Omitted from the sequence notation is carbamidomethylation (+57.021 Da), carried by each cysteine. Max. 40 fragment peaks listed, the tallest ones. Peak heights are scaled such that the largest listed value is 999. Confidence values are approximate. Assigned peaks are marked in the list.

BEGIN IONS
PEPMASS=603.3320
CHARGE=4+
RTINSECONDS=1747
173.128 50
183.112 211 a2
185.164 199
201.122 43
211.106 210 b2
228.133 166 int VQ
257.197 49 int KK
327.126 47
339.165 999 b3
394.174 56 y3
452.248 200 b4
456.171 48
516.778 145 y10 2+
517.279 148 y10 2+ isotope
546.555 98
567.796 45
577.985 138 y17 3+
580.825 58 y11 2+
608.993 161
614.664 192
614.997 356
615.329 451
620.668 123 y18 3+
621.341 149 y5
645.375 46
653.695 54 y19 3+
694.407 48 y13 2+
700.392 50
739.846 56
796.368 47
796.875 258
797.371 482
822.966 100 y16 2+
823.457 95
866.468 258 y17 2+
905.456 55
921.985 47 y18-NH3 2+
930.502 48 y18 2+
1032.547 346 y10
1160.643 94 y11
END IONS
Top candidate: [-17.0265]-QVQLVQSGAEVKKPGASVKVSCK
Est. probability: 0.99
Elemental formula: C104H180N30O33S | Monoisotopic mass: 2409.3050 Da | Error: -2.5 ppm | Matched intensity: 57% | Bonds covered: 11 of 22 | Observed mass: 2409.299 Da | Residues whose order the peaks leave open: Q1-V2, G8-E10, V11-K12, P14-V18, K19-V20, S21-K23

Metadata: The sample comes from Homo sapiens. The sample: material: urine; method: MStern blot, Q Exactive, 75 min gradient, DDA. Which fragmentation method? HCD.